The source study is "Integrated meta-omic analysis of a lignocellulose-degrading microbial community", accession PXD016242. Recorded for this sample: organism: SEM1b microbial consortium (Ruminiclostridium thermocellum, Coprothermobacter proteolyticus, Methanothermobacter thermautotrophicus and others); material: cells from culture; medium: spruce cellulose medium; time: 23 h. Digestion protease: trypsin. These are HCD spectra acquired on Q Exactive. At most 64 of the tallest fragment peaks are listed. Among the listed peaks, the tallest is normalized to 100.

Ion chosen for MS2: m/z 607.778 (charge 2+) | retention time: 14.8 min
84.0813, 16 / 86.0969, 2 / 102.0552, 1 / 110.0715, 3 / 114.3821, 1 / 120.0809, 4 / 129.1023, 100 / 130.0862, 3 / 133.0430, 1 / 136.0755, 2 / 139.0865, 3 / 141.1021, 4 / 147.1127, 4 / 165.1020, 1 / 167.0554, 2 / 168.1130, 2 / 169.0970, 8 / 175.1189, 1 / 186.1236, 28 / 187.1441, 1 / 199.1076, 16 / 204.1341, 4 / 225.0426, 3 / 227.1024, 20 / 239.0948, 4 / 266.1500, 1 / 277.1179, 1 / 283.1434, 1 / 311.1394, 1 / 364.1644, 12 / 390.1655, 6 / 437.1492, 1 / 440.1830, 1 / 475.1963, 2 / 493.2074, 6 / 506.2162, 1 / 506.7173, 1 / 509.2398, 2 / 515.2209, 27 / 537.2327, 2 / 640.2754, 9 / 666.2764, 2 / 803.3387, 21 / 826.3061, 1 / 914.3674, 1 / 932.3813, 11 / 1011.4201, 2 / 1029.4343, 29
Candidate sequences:
1. GKPEYFEC(cam)GK, probable
Modified residues: carbamidomethylation on C8; Chemical formula: C54H79N13O17S; Monoisotopic mass: 1213.5438 Da; Explained intensity: 93%; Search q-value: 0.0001; Organism: Acetivibrio thermocellus; Order not fixed by the main ion series: G1-K2
Matched peaks:
mz,ion
84.0813,immonium K-NH3
102.0552,immonium E
120.0809,immonium F
129.1023,y1-H2O
130.0862,y1-NH3
133.0430,immonium C(cam)
136.0755,immonium Y
147.1127,y1
168.1130,b2-H2O
169.0970,b2-NH3
186.1236,b2
199.1076,internal PE-CO
204.1341,y2
227.1024,internal PE
266.1500,b3-NH3
277.1179,internal FE
283.1434,internal YF-CO
311.1394,internal YF
364.1644,y3
390.1655,internal PEY
437.1492,internal FEC(cam)
440.1830,internal EYF
475.1963,y4-H2O
493.2074,y4
506.2162,b8 2+
506.7173,b8 2+ M+1
515.2209,y8 2+
537.2327,internal PEYF
640.2754,y5
666.2764,internal PEYFE
803.3387,y6
826.3061,internal PEYFEC(cam)
914.3674,y7-H2O
932.3813,y7
1011.4201,b8
1029.4343,y8